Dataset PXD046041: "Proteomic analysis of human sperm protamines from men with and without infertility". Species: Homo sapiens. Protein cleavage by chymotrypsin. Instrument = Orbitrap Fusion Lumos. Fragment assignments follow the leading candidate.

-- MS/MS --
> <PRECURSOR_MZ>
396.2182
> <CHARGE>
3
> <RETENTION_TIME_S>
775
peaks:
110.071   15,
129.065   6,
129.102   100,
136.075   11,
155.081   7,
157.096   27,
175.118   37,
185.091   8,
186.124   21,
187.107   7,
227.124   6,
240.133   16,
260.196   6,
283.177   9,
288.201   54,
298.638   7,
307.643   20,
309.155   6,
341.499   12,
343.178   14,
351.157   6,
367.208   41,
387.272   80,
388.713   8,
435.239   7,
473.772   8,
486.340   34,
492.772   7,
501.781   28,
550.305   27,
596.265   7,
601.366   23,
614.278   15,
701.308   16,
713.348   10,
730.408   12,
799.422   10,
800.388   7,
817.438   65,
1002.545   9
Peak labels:
| m/z | ion |
|---|---|
| 155.081 | internal PG |
| 157.096 | a2 |
| 175.118 | y1 |
| 185.091 | b2 |
| 186.124 | internal GK |
| 283.177 | internal PGK |
| 288.201 | y2 |
| 351.157 | b7^2 |
| 367.208 | y10^3 |
| 387.272 | y3 |
| 486.340 | y4 |
| 492.772 | y9-18^2 |
| 501.781 | y9^2 |
| 550.305 | y10^2 |
| 601.366 | y5 |
| 614.278 | internal PGKSED |
| 701.308 | b7 |
| 730.408 | y6 |
| 799.422 | y7-18 |
| 817.438 | y7 |
| 1002.545 | y9 |
Matches:
#1 SPGKSEDVVLR [99%]
Precursor error: -2.2 ppm | Matched intensity: 66% | Cleavages seen: 9 of 10 | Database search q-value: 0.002 | From protein: Acrosin-binding protein (ACRBP, Q8NEB7) | Organism: Homo sapiens